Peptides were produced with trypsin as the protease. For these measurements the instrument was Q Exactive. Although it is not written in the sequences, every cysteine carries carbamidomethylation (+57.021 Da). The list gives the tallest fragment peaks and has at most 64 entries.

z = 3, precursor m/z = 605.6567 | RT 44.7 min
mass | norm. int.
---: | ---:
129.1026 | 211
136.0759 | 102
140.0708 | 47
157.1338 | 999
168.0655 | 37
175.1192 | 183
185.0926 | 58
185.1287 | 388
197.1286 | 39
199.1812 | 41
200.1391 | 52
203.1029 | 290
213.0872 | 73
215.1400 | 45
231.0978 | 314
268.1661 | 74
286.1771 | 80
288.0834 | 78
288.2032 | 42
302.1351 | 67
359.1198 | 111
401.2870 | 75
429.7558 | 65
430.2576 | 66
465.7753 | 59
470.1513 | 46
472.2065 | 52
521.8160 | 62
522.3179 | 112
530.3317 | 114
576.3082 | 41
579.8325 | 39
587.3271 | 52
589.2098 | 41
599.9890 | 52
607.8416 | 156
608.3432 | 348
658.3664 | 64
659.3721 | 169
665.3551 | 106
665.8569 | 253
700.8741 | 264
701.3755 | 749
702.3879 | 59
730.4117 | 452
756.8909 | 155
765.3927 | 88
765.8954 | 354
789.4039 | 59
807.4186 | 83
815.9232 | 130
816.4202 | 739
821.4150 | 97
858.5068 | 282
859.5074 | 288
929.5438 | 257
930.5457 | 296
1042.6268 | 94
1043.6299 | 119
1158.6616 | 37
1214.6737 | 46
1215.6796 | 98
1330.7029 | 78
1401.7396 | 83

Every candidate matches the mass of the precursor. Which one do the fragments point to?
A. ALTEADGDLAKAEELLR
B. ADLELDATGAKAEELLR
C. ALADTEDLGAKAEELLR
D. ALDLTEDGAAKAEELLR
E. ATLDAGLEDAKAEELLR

A; ALTEADGDLAKAEELLR.

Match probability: 0.99
Assignments:
175.1192: y1+ +R
288.2032: y2+ +L
401.2870: y3+ +L
530.3317: y4+ +E
659.3721: y5+ +E
730.4117: y6+ +A
858.5068: y7+ +K
429.7558: y7++
929.5438: y8+ +A
1042.6268: y9+ +L
521.8160: y9++
1214.6737: y11+ +GD
607.8416: y11++
665.3551: y12++ +D
700.8741: y13++ +A
765.3927: y14++ +E
815.9232: y15++ +T
185.1287: b2+ +AL
286.1771: b3+ +T
268.1661: b3-H2O+
157.1338: a2+
197.1286: int. LT-H2O
200.1391: int. AK
203.1029: int. TE-CO
213.0872: int. TE-H2O
215.1400: int. LT
231.0978: int. TE
288.0834: int. DGD
302.1351: int. TEA
359.1198: int. ADGD
430.2576: y7++ isotope
859.5074: y7+ isotope
930.5457: y8+ isotope
1043.6299: y9+ isotope